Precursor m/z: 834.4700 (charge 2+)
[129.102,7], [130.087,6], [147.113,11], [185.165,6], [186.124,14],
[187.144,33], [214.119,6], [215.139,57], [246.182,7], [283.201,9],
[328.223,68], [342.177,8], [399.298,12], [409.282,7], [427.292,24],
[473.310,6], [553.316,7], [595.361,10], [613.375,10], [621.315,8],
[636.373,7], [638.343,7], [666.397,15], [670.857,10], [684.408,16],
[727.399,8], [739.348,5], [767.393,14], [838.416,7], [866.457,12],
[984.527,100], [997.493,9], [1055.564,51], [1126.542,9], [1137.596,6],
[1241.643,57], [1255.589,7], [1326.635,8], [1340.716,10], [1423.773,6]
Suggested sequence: TLLVWAPNHYQVVK 0.99
Chemical formula: C80H122N20O19; Protein match: Solute carrier family 15 member 1 (SLC15A1, P46059); Protein positions: 461-474; Order not shown by the fragments: T1-L2, P7-H9, Q11-V12
Identified fragments:
[129.102,7] <y1-H2O>, [130.087,6] <y1-NH3>, [147.113,11] <y1>, [185.165,6] <n/a>, [186.124,14] <n/a>,
[187.144,33] <a2>, [214.119,6] <n/a>, [215.139,57] <b2>, [246.182,7] <y2>, [283.201,9] <n/a>,
[328.223,68] <b3>, [342.177,8] <n/a>, [399.298,12] <a4>, [409.282,7] <b4-H2O>, [427.292,24] <b4>,
[473.310,6] <y4>, [553.316,7] <n/a>, [595.361,10] <b5-H2O>, [613.375,10] <b5>, [621.315,8] <n/a>,
[636.373,7] <y5>, [638.343,7] <n/a>, [666.397,15] <b6-H2O>, [670.857,10] <y11 2+>, [684.408,16] <b6>,
[727.399,8] <y12 2+>, [739.348,5] <int PNHYQV>, [767.393,14] <n/a>, [838.416,7] <n/a>, [866.457,12] <n/a>,
[984.527,100] <y8>, [997.493,9] <n/a>, [1055.564,51] <y9>, [1126.542,9] <n/a>, [1137.596,6] <n/a>,
[1241.643,57] <y10>, [1255.589,7] <n/a>, [1326.635,8] <n/a>, [1340.716,10] <y11>, [1423.773,6] <n/a>

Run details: Sampled organism(s): Homo sapiens. The peptide ions were fragmented by HCD.